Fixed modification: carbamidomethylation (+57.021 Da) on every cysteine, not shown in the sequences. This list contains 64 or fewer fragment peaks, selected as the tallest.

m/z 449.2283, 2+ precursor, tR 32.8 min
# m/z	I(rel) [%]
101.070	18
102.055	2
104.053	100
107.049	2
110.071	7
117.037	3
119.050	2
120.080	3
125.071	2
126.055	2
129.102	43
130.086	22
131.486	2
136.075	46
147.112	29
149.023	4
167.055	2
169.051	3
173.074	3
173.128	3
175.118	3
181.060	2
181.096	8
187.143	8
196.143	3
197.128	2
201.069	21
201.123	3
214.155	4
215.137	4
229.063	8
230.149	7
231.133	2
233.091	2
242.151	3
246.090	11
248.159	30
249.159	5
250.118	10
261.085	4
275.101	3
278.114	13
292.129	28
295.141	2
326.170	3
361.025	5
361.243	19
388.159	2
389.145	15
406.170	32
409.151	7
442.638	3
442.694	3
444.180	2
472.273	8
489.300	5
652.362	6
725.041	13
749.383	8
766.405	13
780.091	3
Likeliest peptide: MNYQITK
ID confidence: 99%
Modifications: none | Calculated monoisotopic mass: 896.4426 Da | Precursor error: -0.6 ppm | Explained intensity: 77% | Backbone bonds with an ion: 6 of 6
Annotation: [(147.112, "y1"), (248.159, "y2"), (361.243, "y3"), (489.300, "y4"), (652.362, "y5"), (766.405, "y6"), (246.090, "b2"), (409.151, "b3"), (129.102, "y1-H2O"), (130.086, "y1-NH3"), (230.149, "y2-H2O"), (231.133, "y2-NH3"), (472.273, "y4-NH3"), (749.383, "y6-NH3"), (229.063, "b2-NH3"), (187.143, "internal IT-CO"), (197.128, "internal IT-H2O"), (214.155, "internal QI-CO"), (215.137, "internal IT"), (242.151, "internal QI"), (250.118, "internal NY-CO"), (278.114, "internal NY"), (292.129, "internal YQ"), (406.170, "internal NYQ"), (101.070, "imm. Q"), (104.053, "imm. M"), (136.075, "imm. Y")]

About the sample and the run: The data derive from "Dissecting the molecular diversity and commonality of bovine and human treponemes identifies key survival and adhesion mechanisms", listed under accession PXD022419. Experimental condition: material: cell pellet. The protein sample was treated with trypsin for digestion. Mass spectrometer used: Q Exactive.